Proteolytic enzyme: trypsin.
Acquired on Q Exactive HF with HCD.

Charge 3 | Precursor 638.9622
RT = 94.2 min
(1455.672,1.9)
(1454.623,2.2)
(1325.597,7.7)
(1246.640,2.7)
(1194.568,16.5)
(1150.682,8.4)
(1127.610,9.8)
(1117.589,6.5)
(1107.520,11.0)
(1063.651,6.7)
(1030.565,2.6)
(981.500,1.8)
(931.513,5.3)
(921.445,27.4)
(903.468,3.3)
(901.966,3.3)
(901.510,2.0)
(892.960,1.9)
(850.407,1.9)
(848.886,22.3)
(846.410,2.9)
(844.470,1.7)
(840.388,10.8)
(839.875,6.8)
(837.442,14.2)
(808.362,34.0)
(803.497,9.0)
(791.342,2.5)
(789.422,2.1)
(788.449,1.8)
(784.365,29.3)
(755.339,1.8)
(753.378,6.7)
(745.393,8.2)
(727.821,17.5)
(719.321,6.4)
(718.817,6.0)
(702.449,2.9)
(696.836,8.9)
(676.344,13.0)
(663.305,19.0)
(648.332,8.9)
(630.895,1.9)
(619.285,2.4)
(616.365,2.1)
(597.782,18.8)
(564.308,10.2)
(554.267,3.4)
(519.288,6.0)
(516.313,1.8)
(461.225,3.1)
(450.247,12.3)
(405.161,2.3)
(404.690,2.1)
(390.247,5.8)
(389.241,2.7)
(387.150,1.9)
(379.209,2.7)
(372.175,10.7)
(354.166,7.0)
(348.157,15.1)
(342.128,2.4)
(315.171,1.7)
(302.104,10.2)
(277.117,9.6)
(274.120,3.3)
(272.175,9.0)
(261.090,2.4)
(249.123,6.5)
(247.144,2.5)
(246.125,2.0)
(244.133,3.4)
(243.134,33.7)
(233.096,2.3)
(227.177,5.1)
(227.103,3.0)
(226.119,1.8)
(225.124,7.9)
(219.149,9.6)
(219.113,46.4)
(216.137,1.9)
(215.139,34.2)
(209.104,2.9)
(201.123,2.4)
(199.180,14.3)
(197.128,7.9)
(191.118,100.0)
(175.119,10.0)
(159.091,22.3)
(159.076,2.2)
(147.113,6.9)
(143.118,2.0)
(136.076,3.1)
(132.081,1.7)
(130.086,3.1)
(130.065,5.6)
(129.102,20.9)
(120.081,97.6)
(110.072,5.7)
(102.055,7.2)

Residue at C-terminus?
That is arginine (R).

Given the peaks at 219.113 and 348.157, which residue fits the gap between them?
The interval measures 129.044 and matches glutamate (E), residue mass 129.043.

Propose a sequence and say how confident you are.
- AFELEMSWIC(+57.02)EESKR | 99%

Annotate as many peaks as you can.
  191.118 a_2
  120.081 imm F
  219.113 b_2
  215.139 internal EL-CO
  808.362 b_7
  243.134 internal EL
  784.365 y_12^2+
  921.445 y_7
  159.091 imm W
  848.886 y_13^2+
  663.305 y_10^2+
  597.782 y_9^2+
  727.821 y_11^2+
  1194.568 y_9
  348.157 b_3
  1107.520 b_9
  372.175 internal ELE
  175.119 y_1
  277.117 internal FE
  648.332 y_5
  225.124 internal EL-H2O
  1325.597 y_10
  102.055 imm E
  354.166 internal ELE-H2O
  839.875 y_13-H2O^2+
  249.123 internal FE-CO
  719.321 y_11-H2O^2+ isotope
  718.817 y_11-H2O^2+
  519.288 y_4
  390.247 y_3
  554.267 y_8^2+
  274.120 internal SW
  461.225 y_7^2+
  791.342 y_6-NH3
  261.090 internal EM
  233.096 internal EM-CO
  405.161 internal MSW
  1454.623 y_11
  404.690 y_6^2+
  246.125 internal SW-CO
  387.150 internal MSW-H2O
Apparently also in the isolation window: AHGLAPEIPEDLYHLIK (3+), giving y_1 147.113, b_2 209.104, b_4 379.209, b_5 450.247, b_7 676.344, b_8 789.422, y_7 901.510, y_9 1127.610